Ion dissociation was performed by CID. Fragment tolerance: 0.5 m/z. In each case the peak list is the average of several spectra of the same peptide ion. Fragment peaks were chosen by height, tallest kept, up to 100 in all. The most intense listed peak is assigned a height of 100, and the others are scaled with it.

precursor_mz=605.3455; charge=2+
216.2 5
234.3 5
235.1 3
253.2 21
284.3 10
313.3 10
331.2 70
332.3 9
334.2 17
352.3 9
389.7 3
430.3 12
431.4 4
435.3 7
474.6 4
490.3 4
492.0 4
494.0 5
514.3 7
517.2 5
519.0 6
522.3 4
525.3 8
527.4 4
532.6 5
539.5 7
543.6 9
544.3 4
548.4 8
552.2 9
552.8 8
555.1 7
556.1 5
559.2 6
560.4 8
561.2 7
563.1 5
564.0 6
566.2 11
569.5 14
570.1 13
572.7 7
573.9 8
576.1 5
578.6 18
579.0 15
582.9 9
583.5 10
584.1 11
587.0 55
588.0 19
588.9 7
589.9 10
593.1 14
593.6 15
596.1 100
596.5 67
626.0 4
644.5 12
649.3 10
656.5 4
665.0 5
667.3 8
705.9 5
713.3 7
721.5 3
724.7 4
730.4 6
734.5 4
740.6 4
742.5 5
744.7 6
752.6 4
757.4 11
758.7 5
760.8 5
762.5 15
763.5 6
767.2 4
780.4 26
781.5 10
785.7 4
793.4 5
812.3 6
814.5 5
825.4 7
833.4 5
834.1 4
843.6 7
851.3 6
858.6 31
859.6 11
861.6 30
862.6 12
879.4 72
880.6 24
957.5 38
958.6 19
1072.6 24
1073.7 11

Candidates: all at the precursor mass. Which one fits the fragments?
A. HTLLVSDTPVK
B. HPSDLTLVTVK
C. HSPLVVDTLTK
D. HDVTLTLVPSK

D, sequence HDVTLTLVPSK. Matched b and y ion counts: 6 for A, 5 for B, 3 for C and 17 for D.

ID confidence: 0.99
Fragment ions:
- 596.1: precursor-H2O++
- 879.4: b8
- 331.2: y3
- 957.5: y9
- 858.6: y8
- 861.6: b8-H2O
- 780.4: b7
- 1072.6: y10
- 880.6: b8 M+1
- 253.2: b2
- 334.2: b3-H2O
- 762.5: b7-H2O
- 644.5: y6
- 430.3: y4
- 862.6: b8-H2O M+1
- 859.6: y8 M+1
- 757.4: y7
- 1073.7: y10 M+1
- 566.2: b5
- 781.5: b7 M+1
- 649.3: b6-H2O
- 352.3: b3
- 543.6: y5
- 667.3: b6
- 525.3: y5-H2O
- 548.4: b5-H2O
- 435.3: b4-H2O
- 763.5: b7-H2O M+1
- 234.3: y2
- 216.2: y2-H2O
- 431.4: y4 M+1